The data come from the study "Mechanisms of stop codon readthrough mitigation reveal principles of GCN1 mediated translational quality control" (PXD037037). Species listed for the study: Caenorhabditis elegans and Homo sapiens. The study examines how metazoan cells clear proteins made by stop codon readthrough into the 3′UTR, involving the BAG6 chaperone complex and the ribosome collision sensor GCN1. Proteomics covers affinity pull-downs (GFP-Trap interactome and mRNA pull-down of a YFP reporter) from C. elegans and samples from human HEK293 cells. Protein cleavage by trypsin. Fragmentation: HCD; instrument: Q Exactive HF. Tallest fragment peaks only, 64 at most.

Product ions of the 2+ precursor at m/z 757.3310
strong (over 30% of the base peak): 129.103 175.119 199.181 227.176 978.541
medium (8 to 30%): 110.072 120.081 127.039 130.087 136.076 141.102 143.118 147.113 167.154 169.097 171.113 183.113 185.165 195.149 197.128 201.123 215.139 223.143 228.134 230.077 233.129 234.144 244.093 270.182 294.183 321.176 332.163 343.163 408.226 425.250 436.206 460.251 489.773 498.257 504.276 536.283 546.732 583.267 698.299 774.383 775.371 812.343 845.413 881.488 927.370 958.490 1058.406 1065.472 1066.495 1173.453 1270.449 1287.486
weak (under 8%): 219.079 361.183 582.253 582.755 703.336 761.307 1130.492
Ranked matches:
1. LLNDMDNDFDSSK, 99%
PTMs: none
Monoisotopic mass: 1512.6402 Da
Explained intensity: 41%
Protein match: BET1 homolog (nbet-1, G5EEU1)
Protein positions: 53-65
Taxon: Caenorhabditis elegans
Residues whose order the peaks leave open: none
Peak assignments:
* 120.081 = imm. F
* 129.103 = y1-H2O
* 130.087 = y1-NH3
* 147.113 = y1
* 199.181 = a2
* 227.176 = b2
* 234.144 = y2
* 321.176 = y3
* 343.163 = int(LND)
* 436.206 = y4
* 583.267 = y5
* 698.299 = y6
* 812.343 = y7
* 927.370 = y8
* 1058.406 = y9
* 1173.453 = y10
* 1270.449 = y11-NH3
* 1287.486 = y11
Probably co-isolated: ADRDESSPYAAM[Oxidation]LAAQDVADR [z=3] - y1 175.119, y3 361.183, y4 460.251, y6 703.336, b7 761.307, y8 845.413, y9 958.490